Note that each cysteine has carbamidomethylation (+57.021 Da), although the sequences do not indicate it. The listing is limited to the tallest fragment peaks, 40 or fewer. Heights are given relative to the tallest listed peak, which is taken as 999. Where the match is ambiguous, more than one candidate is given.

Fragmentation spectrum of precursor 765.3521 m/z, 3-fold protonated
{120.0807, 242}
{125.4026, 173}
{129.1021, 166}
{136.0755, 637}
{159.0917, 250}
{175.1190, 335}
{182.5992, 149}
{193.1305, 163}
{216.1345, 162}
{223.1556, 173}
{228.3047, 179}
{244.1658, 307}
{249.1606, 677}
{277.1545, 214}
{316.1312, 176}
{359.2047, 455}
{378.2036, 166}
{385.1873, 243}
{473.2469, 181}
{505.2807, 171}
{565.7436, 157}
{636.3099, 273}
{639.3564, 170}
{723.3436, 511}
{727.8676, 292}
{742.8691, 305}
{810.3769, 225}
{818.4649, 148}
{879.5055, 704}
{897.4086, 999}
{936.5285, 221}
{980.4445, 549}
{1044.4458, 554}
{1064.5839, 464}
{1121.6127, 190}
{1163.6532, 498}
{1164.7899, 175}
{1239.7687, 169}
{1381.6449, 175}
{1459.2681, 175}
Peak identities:
175.1190,y1
359.2047,y3
473.2469,y4
636.3099,y5
723.3436,y6
810.3769,y7
897.4086,y8
1044.4458,y9
277.1545,b2
378.2036,b3
980.4445,y9-CH4SO
1381.6449,y13-CH4SO
249.1606,a2
385.1873,int PTW
136.0755,immonium Y
159.0917,immonium W
Sequences that fit: {"LYTSPTWSQSVM[Oxidation]SSSYNPSR": 0.99}
Modifications: oxidation on M12 | Formula: C99H148N26O35S | Backbone bonds with an ion: 10 of 19 | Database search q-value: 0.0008 | Measured neutral mass: 2293.034 Da | Order not shown by the fragments: L1-Y2, S4-V11, P18-S19

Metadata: Protein cleavage by trypsin. Instrument | Q Exactive.